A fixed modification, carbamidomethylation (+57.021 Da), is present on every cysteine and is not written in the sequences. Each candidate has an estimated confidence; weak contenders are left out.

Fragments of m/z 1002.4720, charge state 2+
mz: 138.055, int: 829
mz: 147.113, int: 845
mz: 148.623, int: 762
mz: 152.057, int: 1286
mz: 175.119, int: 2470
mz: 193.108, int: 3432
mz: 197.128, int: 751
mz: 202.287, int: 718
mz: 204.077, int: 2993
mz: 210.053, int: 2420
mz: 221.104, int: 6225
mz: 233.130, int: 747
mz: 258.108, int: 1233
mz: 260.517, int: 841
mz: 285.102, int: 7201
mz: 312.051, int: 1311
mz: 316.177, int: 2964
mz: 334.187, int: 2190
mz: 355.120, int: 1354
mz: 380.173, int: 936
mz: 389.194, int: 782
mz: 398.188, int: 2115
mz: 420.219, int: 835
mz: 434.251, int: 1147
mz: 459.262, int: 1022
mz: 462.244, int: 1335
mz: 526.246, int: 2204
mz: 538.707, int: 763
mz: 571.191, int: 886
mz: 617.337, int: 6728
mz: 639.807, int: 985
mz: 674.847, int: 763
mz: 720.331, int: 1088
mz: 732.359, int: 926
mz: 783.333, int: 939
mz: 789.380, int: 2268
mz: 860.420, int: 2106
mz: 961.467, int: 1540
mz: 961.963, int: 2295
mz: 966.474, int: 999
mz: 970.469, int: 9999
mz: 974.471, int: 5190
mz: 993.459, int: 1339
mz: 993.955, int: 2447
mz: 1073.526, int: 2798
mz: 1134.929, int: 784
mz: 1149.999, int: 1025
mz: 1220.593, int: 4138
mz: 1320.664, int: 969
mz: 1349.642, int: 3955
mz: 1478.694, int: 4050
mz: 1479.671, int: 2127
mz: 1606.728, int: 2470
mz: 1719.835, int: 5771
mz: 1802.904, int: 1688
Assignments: 175.119: y1+ | 459.262: y5+ | 617.337: y7+ | 732.359: y8+ | 789.380: y9+ | 860.420: y10+ | 974.471: y11+ | 1073.526: y12+ | 1220.593: y13+ | 1349.642: y14+ | 1478.694: y15+ | 1606.728: y16+ | 1719.835: y17+ | 285.102: b2+ | 398.188: b3+ | 526.246: b4+ | 221.104: b2-CH4SO+ | 334.187: b3-CH4SO+ | 380.173: b3-H2O+ | 462.244: b4-CH4SO+ | 720.331: b6-CH4SO+ | 966.474: b8-CH4SO+ | 970.469: precursor-CH4SO++ | 993.459: precursor-H2O++ | 993.955: precursor-NH3++ | 258.108: QE internal
Candidate: HM[Oxidation]LQEEFVNAGDASGAGVR (98%)
Molecular formula: C83H130N26O30S | Calculated mass: 2002.9167 Da | Error: +6.4 ppm | Species: Caenorhabditis elegans | Order not fixed by the main ion series: H1-M2, A13-S14, G15-V18

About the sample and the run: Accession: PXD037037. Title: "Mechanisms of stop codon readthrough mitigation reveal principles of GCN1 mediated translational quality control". The study covers Caenorhabditis elegans and Homo sapiens. Digestion enzyme: trypsin. Data were collected with HCD fragmentation on Q Exactive HF.